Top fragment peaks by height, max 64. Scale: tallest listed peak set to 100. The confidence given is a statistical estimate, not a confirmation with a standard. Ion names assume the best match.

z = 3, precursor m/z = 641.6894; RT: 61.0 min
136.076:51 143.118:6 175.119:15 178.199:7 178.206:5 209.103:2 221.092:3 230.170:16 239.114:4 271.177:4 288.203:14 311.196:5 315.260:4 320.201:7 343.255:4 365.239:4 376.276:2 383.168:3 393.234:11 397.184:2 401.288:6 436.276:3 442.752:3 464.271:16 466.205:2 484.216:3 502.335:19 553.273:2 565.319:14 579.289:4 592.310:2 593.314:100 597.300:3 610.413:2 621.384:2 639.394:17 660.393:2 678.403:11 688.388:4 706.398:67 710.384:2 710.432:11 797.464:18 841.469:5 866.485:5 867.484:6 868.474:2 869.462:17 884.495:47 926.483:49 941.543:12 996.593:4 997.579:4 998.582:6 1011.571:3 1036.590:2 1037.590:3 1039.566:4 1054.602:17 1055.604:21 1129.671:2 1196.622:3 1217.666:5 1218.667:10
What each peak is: 175.119 y1, 288.203 y2, 401.288 y3, 502.335 y4, 639.394 y5, 320.201 y5^2+, 710.432 y6, 797.464 y7, 884.495 y8, 442.752 y8^2+, 997.579 y9, 1054.602 y10, 1217.666 y11, 393.234 b1, 464.271 b2, 593.314 b3, 706.398 b4, 869.462 b5, 926.483 b6, 1039.566 b7, 271.177 y2-17, 621.384 y5-18, 311.196 y5-18^2+, 866.485 y8-18, 1036.590 y10-18, 688.388 b4-18, 365.239 a1, 436.276 a2, 565.319 a3, 678.403 a4, 841.469 a5, 1011.571 a7, 209.103 internal AH, 221.092 internal YG, 239.114 internal HT, 383.168 internal SSAH, 397.184 internal SAHT, 136.076 imm Y, 230.170 intact tag, 1037.590 y10-18 iso1, 1055.604 y10 iso1
Suggested sequence: (tmt)-YAEIYGISSAHTLLR - 99%
Modifications: a TMT 6/10/11-plex tag on the N-terminus; Matched intensity: 87%; Protein's organism: Mus musculus; Observed mass: 1922.046 Da

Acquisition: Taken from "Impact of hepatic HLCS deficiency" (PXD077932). The sample originates from Mus musculus. Sample conditions: run type: fraction series; material: liver; genotype: Hlcs floxed; time: 24 h fasted; tmt mix: eGFP-injected control and iCre-injected Hlcs liver knockout; fraction: 8. Proteolysis: trypsin. MS2 spectra: HCD, acquired on Orbitrap Fusion Lumos.